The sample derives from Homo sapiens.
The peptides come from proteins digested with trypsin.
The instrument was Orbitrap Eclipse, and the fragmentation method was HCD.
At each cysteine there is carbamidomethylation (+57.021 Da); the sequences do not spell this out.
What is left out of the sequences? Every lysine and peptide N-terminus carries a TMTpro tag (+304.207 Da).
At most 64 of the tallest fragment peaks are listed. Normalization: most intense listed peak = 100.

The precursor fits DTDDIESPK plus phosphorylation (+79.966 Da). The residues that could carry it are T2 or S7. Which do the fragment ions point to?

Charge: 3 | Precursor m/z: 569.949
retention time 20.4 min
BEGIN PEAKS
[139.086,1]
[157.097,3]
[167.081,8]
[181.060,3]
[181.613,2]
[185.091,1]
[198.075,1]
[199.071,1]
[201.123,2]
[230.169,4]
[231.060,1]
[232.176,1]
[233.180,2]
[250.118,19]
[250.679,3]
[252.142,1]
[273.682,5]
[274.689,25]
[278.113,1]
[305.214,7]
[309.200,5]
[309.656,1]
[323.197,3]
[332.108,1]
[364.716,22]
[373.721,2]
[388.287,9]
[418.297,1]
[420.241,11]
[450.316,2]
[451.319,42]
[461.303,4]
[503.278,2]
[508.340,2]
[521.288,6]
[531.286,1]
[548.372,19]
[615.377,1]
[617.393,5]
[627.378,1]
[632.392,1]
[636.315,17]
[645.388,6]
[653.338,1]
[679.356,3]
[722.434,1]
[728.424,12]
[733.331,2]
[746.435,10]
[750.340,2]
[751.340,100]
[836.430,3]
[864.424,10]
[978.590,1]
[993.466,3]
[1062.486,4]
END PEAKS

The modification must be on S7, not on T2, to fit b3+ at 636.315, b4+ at 751.340 and b5+ at 864.424. The site is S7, that is, DTDDIES(+79.97)PK.

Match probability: 0.99
Interpreted peaks: 451.319 = y1+ | 548.372 = y2+ | 274.689 = y2++ | 420.241 = b1+ | 521.288 = b2+ | 636.315 = b3+ | 751.340 = b4+ | 864.424 = b5+ | 993.466 = b6+ | 617.393 = y3-H3PO4+ | 309.200 = y3-H3PO4++ | 746.435 = y4-H3PO4+ | 373.721 = y4-H3PO4++ | 503.278 = b2-H2O+ | 733.331 = b4-H2O+ | 1062.486 = b7-H3PO4+ | 836.430 = a5+ | 231.060 = internal DD | 332.108 = internal TDD | 305.214 = tag ion